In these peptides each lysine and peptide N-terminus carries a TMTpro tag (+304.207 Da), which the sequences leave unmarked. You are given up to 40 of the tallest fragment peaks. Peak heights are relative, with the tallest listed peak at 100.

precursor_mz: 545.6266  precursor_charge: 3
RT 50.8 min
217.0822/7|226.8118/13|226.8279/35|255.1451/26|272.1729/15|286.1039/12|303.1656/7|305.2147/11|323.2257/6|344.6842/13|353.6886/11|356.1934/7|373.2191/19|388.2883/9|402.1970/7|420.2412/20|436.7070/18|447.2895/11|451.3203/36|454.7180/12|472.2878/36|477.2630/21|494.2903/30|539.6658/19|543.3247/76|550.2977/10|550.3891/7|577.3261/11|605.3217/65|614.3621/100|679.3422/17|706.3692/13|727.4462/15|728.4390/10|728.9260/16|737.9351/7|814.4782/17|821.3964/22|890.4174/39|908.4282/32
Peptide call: DGQTDSLAAVTPR [confident, 99%]
Formula: C62[13C]7H116N18[15N]2O25; Monoisotopic mass: 1633.8596 Da; Mass error: -1.0 ppm; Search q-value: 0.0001; Neutral mass: 1633.858 Da; Stretches of unproven order: P12-R13
Interpreted peaks: 217.0822 is internal TD | 255.1451 is y2-17 | 272.1729 is y2 | 305.2147 is whole tag | 356.1934 is y3-17 | 373.2191 is y3 | 420.2412 is b1 | 472.2878 is y4 | 477.2630 is b2 | 543.3247 is y5 | 577.3261 is a3 | 605.3217 is b3 | 614.3621 is y6 | 706.3692 is b4 | 727.4462 is y7 | 814.4782 is y8 | 821.3964 is b5 | 890.4174 is b6-18 | 908.4282 is b6

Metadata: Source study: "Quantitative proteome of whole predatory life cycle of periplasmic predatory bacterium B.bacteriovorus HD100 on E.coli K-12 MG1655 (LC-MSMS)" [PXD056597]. The sample comes from Bdellovibrio bacteriovorus HD100. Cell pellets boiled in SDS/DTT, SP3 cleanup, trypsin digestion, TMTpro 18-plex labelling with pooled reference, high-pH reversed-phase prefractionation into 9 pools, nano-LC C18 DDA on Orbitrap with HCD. Sample details: strain: HD100 and K-12 MG1655; material: cell pellet; genotype: wild type; medium: Ca/HEPES buffer. The digesting enzyme was trypsin. Spectra from Orbitrap Fusion Lumos.